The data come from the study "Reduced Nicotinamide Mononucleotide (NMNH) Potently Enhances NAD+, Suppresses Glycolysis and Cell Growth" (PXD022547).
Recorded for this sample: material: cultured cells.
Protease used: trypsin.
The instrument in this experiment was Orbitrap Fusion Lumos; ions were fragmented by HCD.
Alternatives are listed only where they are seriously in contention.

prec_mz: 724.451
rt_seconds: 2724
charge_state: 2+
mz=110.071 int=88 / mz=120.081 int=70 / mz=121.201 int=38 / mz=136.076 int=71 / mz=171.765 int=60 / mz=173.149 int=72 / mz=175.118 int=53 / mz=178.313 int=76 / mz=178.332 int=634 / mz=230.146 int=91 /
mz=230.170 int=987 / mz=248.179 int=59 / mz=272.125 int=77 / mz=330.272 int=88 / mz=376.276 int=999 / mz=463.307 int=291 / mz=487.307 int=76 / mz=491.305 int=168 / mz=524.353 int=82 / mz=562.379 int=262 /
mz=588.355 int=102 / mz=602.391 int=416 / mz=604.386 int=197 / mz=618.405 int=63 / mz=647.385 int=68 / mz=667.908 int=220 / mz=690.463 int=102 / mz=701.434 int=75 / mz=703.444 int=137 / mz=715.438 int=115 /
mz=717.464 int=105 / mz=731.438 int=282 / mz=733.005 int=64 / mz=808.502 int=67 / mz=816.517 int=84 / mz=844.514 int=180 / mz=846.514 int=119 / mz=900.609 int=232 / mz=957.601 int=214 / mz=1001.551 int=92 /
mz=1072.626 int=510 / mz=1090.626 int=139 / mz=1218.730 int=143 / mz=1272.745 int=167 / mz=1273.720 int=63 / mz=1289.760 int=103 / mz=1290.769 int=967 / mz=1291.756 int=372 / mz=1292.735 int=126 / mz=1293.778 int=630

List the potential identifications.
LMK[+229.1629]EILDK[+229.1629]
Confidence in the match: secure
Competing matches: none in contention

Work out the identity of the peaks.
376.276 y1, 491.305 y2, 604.386 y3, 717.464 y4, 846.514 y5, 667.908 y7^2, 602.391 b3, 731.438 b4, 844.514 b5, 957.601 b6, 1072.626 b7, 816.517 a5, 715.438 precursor-H2O^2, 230.170 intact tag

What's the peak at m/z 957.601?
The ion b6 gives the peak at m/z 957.601; it corresponds to the first 6 residues (LMKEIL), charge 1+.

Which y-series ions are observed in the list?
y1, y2, y3, y4, y5 and y7.